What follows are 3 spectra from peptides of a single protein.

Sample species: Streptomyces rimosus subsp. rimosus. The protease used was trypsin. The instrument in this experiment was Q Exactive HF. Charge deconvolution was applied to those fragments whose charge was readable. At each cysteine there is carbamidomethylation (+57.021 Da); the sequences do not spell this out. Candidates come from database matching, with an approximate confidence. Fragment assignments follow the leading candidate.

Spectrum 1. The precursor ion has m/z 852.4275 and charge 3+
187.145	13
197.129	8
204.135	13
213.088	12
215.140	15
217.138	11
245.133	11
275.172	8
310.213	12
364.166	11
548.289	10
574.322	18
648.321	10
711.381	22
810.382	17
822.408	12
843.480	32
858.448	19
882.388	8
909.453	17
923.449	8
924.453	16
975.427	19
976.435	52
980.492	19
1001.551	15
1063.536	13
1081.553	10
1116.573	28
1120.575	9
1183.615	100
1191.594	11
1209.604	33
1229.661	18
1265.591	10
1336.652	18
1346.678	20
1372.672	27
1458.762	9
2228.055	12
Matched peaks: y11 at 1183.615 | b11 at 1209.604 | b12 at 1372.672 | y7 at 711.381 | y12 at 1346.678 | b9 at 980.492 | y8 at 858.448 | y6 at 574.322 | b8 at 909.453 | b2 at 215.140 | b10-H2O at 1063.536 | a2 at 187.145 | y2 at 204.135 | y20 at 2228.055 | PD internal at 213.088 | b3-H2O at 310.213 | b11-H2O at 1191.594 | b10 at 1081.553 | b2-H2O at 197.129 | y3 at 275.172
Top candidate: LTIWGNHSATQYPDIFHAEVAGK
Posterior probability: 98%

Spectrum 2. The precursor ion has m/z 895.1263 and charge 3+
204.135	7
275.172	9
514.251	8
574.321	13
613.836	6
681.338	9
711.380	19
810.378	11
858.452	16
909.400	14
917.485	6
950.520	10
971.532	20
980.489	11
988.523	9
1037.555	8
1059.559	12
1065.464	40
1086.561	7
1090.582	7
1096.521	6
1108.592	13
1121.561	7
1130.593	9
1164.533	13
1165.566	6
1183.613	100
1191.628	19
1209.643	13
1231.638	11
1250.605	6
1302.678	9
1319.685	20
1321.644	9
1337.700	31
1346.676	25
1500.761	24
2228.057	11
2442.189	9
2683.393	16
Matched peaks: y11 at 1183.613 | b12 at 1337.700 | y12 at 1346.676 | b13 at 1500.761 | b12-H2O at 1319.685 | y9 at 971.532 | y7 at 711.380 | b11-H2O at 1191.628 | y8 at 858.452 | b11 at 1209.643 | y6 at 574.321 | b10 at 1108.592 | y20 at 2228.057 | b8 at 950.520 | y22 at 2442.189 | PDIFHA internal at 681.338 | y3 at 275.172 | b9 at 1037.555 | y2 at 204.135 | y10 at 1086.561 | b10-H2O at 1090.582
Top candidate: KLTIWGNHSATQYPDIFHAEVAGK
Posterior probability: 99%

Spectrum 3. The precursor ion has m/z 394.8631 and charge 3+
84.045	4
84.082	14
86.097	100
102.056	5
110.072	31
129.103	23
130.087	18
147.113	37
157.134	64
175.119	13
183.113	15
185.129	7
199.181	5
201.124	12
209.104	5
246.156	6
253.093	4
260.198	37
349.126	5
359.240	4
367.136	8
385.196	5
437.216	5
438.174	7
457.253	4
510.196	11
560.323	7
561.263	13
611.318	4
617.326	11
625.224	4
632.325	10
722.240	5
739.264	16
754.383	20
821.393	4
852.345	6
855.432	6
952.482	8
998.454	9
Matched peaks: L/I immonium at 86.097 | a2 at 157.134 | y1 at 147.113 | y2 at 260.198 | H immonium at 110.072 | y1-H2O at 129.103 | y1-NH3 at 130.087 | K-NH3 immonium at 84.082 | y6 at 632.325 | y9 at 998.454 | NDH internal at 367.136 | NDHA internal at 438.174 | b2 at 185.129 | y7^2 at 385.196 | HA internal at 209.104 | DH internal at 253.093
Top candidate: AINDHAADDIK
Posterior probability: 99%

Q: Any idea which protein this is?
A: Malate dehydrogenase (mdh1, A0ABY3Z0G5).

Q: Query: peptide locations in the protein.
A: AINDHAADDIK (116-126), KLTIWGNHSATQYPDIFHAEVAGK (181-204), LTIWGNHSATQYPDIFHAEVAGK (182-204).

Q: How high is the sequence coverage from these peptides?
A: The peptides cover 35 of the 329 residues, i.e. 11%.